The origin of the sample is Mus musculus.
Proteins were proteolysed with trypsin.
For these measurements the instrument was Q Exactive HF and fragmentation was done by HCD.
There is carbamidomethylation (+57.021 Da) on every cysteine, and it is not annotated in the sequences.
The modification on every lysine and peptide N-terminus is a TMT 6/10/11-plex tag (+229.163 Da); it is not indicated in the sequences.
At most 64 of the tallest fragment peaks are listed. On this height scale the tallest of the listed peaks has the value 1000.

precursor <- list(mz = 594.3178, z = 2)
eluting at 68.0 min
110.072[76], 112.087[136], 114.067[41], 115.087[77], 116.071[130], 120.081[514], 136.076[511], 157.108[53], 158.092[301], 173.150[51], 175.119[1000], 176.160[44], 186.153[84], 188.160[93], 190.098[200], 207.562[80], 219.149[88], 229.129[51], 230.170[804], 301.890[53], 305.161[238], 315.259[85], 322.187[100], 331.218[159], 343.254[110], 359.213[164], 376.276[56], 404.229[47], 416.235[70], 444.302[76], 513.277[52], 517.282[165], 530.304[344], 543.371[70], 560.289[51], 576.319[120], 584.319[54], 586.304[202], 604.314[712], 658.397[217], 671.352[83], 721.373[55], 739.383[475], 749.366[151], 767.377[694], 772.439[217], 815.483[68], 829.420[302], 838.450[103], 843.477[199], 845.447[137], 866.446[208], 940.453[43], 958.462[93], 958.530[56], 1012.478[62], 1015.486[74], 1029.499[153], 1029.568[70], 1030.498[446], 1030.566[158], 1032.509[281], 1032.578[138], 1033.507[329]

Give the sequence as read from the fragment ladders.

For precursor m/z 594.3178 and charge 2+: neutral mass 1186.621 Da.

y series, C-terminal end first, starting from the mass of water plus a proton (19.018):
y1 175.119: +156.101 = R
y2 322.187: +147.068 = F
y4 584.319: +262.132 = a gap that could be V + Y
y5 671.352: +87.033 = S
y7 829.420: +158.068 = a gap that could be A + S, or G + T
MH+ exceeds the last y ion by 358.21, corresponding to E with the terminal +229.16

Reading from the N-terminal end, the b series starts at a proton (1.007):
b1 359.213: +358.206 = E with the terminal +229.16
b2 416.235: +57.022 = G
b3 517.282: +101.047 = T
b4 604.314: +87.032 = S
b5 767.377: +163.063 = Y
b6 866.446: +99.069 = V
Difference between MH+ less water and the last b ion: 303.17 = a gap that could be F + R

EGTSYVFR, calculated mass 1186.619 Da, is the peptide that was matched.

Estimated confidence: confident
Fragment annotation: 175.119 [y1], 230.170 [cleaved tag], 604.314 [b4], 767.377 [b5], 120.081 [F immonium], 136.076 [Y immonium], 739.383 [a5], 829.420 [y7], 158.092 [y1-NH3], 305.161 [y2-NH3], 866.446 [b6], 586.304 [b4-H2O], 517.282 [b3], 359.213 [b1], 331.218 [a1], 749.366 [b5-H2O], 112.087 [R-NH3 immonium], 576.319 [a4], 838.450 [a6], 322.187 [y2], 671.352 [y5], 416.235 [b2], 584.319 [y4], 157.108 [y1-H2O], 404.229 [y3-NH3]